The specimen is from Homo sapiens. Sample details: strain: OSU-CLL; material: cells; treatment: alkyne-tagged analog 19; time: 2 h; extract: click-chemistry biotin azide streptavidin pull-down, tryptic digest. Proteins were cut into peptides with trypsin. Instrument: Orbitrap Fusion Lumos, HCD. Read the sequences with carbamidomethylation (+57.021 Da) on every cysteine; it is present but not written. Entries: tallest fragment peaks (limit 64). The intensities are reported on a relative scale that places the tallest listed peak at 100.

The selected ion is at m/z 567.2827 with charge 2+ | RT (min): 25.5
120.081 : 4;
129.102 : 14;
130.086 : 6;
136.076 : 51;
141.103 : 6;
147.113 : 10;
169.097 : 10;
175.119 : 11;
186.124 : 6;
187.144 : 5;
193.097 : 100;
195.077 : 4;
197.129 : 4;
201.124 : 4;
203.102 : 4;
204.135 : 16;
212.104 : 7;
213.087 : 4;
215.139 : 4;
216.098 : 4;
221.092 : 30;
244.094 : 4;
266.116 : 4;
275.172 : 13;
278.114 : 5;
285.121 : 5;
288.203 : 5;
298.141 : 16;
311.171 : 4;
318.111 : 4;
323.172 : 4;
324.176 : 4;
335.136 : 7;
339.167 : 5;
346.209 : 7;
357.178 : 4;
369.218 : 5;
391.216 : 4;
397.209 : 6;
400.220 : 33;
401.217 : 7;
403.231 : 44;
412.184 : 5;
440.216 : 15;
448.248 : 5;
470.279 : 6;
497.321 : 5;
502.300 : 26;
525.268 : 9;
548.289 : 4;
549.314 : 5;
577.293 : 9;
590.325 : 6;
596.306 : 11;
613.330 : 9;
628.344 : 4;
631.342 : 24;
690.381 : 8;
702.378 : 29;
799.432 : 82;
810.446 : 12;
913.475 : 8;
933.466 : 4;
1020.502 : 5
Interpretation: GYNPAEVGAAGK
Confidence: 0.99
Runners-up: -
Calculated monoisotopic mass: 1132.5513 Da; Bonds covered: 10 of 11; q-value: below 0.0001; Precursor neutral mass: 1132.551 Da; Residues whose order the peaks leave open: G1-Y2
Fragment matches: 193.097 = a2, 799.432 = y9, 136.076 = imm Y, 403.231 = y5, 400.220 = y9++, 221.092 = b2, 702.378 = y8, 502.300 = y6, 631.342 = y7, 298.141 = PAE internal, 204.135 = y2, 129.102 = y1-H2O, 275.172 = y3, 147.113 = y1, 169.097 = PA internal, 613.330 = y7-H2O, 525.268 = PAEVGA internal, 913.475 = y10, 346.209 = y4, 335.136 = b3, 212.104 = NP internal, 397.209 = PAEV internal, 130.086 = y1-NH3, 141.103 = PA-CO internal, 186.124 = y2-H2O, 278.114 = YN internal, 412.184 = NPAE internal, 357.178 = AEVG internal, 318.111 = b3-NH3, 391.216 = y9-H2O++